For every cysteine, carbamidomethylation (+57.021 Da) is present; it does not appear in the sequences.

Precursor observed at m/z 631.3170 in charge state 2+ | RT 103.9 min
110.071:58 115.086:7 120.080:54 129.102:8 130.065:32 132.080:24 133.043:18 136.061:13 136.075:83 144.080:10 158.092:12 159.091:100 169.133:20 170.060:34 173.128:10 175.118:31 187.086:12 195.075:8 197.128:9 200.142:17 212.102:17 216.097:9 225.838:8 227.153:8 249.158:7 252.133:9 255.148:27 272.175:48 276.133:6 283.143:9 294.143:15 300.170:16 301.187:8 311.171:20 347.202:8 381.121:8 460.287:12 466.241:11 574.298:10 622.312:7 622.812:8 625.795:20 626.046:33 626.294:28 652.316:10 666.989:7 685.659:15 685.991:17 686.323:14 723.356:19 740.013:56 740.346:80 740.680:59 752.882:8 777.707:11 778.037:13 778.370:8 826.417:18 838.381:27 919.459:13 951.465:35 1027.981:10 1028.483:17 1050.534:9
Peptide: NPVLDAWYGAR
Match probability: 99%
Modified residues: none
Calculated mass: 1260.6251 Da
Share of listed intensity explained: 31%
Bonds covered: 8 of 10
Protein: Actin-related protein 5 (ACTR5, Q9H9F9)
Location: 528-538
Organism: Homo sapiens
Termini: one end was not made by the enzyme
What each peak is: 175.118 y1 | 466.241 y4 | 652.316 y5 | 723.356 y6 | 838.381 y7 | 951.465 y8 | 1050.534 y9 | 574.298 y10++ | 212.102 b2 | 311.171 b3 | 158.092 y1-NH3 | 195.075 b2-NH3 | 294.143 b3-NH3 | 622.312 p-H2O++ | 136.075 immonium Y | 159.091 immonium W | 622.812 p-H2O++ iso1

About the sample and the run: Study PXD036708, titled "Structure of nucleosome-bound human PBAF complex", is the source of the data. Organism of origin: Homo sapiens. Cleavage enzyme: trypsin. Mass spectrometer Q Exactive, fragmentation HCD.